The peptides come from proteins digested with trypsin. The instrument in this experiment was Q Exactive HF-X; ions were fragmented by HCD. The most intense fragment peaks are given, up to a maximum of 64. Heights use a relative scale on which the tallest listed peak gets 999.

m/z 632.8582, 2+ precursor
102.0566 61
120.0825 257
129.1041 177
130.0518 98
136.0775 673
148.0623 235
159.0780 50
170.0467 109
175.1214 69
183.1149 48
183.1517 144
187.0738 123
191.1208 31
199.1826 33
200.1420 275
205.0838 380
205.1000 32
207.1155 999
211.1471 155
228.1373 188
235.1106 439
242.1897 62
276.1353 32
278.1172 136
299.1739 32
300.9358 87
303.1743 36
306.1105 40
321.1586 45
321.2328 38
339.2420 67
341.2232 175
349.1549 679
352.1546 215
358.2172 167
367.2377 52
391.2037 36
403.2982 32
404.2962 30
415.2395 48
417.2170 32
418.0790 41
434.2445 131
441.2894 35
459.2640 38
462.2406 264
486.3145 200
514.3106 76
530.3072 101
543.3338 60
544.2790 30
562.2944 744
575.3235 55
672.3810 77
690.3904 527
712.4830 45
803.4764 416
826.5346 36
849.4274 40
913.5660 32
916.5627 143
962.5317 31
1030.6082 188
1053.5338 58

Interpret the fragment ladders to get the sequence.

In neutral form, the 2+ precursor at m/z 632.8582 has a mass of 1263.702 Da.

Take water plus a proton (19.018) as the start and read the y series from the C-terminus:
y1 148.0623: +129.0445 = E
y2 205.0838: +57.0215 = G
y3 352.1546: +147.0708 = F
y5 562.2944: +210.1398 = perhaps L/I + P (order unknown)
y6 690.3904: +128.0960 = K
y7 803.4764: +113.0860 = L/I
y8 916.5627: +113.0863 = L/I
y9 1030.6082: +114.0455 = N
Interval from the last y ion to the full peptide (MH+): 234.10 = perhaps A + Y, or F + S, or H + P (order unknown)

Here is the b series, read from the N-terminus and starting from a proton (1.007):
b2 235.1106: +234.1033 = perhaps A + Y, or F + S, or H + P (order unknown)
b3 349.1549: +114.0443 = N
b4 462.2406: +113.0857 = L/I
b5 575.3235: +113.0829 = L/I
b 913.5660: +338.2425 = residues not identified by this step
How far from the last b ion to MH+ minus water? 333.13 = perhaps F + W, or M(+15.99) + W (order unknown)

These singly charged ions give only part of the sequence: [234.1033]NLLK[210.1398]FGE. Mass does not tell L from I, so L stands for either.

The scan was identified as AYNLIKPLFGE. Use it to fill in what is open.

234.1033: AY, 234.100 by calculation
210.1398: PL, 210.137 by calculation
Calculated mass 1263.686 Da; observed 1263.702 Da.

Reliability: 0.99
Peaks accounted for:
* 148.06 = y1
* 205.08 = y2
* 352.15 = y3
* 562.29 = y5
* 690.39 = y6
* 803.48 = y7
* 916.56 = y8
* 1030.61 = y9
* 235.11 = b2
* 349.15 = b3
* 462.24 = b4
* 575.32 = b5
* 913.57 = b8
* 130.05 = y1-18
* 187.07 = y2-18
* 544.28 = y5-18
* 672.38 = y6-18
* 207.12 = a2
* 321.16 = a3
* 434.24 = a4
* 183.15 = internal-PL-28
* 200.14 = internal-NL-28
* 205.10 = internal-FG
* 211.15 = internal-PL
* 228.14 = internal-NL
* 242.19 = internal-IK
* 278.12 = internal-YN
* 339.24 = internal-IKP
* 341.22 = internal-NLI
* 358.22 = internal-PLF
* 391.20 = internal-YNL
* 415.24 = internal-PLFG
* 486.31 = internal-KPLF
* 102.06 = immonium E
* 120.08 = immonium F
* 136.08 = immonium Y